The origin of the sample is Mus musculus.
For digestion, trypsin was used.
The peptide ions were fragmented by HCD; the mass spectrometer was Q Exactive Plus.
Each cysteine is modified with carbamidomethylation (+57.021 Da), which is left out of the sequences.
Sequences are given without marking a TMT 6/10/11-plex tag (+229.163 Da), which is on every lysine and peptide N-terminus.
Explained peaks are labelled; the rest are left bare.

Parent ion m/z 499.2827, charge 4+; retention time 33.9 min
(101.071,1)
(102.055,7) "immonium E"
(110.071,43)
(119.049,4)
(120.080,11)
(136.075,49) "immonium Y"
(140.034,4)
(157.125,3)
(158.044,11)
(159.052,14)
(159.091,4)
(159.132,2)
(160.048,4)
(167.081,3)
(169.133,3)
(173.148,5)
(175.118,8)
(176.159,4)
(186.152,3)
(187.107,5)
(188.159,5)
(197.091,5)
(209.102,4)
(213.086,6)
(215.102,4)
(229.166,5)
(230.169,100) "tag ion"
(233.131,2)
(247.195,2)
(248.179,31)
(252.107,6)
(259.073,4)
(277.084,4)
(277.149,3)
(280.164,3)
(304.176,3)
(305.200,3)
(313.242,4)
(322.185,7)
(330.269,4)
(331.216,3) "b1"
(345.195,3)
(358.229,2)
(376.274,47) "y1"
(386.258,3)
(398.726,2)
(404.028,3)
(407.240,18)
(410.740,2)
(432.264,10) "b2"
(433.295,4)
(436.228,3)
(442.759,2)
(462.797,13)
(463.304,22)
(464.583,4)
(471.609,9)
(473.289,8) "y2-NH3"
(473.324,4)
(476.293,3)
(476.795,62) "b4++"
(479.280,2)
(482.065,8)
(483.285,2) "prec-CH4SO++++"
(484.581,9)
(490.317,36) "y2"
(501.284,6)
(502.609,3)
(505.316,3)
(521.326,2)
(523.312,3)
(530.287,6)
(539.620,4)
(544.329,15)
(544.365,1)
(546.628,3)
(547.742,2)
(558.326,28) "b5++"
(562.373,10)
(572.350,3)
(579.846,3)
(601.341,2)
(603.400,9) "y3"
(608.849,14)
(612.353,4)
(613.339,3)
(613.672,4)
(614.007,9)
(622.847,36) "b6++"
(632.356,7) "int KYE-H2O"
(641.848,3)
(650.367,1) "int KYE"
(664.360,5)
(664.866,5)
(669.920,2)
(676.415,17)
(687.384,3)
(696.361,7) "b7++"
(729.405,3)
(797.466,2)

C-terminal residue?
K = lysine.

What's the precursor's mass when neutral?
1993.102 Da, which is the difference m/z − 1.00728 multiplied by 4.

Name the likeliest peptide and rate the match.
TTYKYEM(ox)INK
Confidence: very strong
Alternative assignments: n/a

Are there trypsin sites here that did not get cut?
Yes: after K4 (1 in all).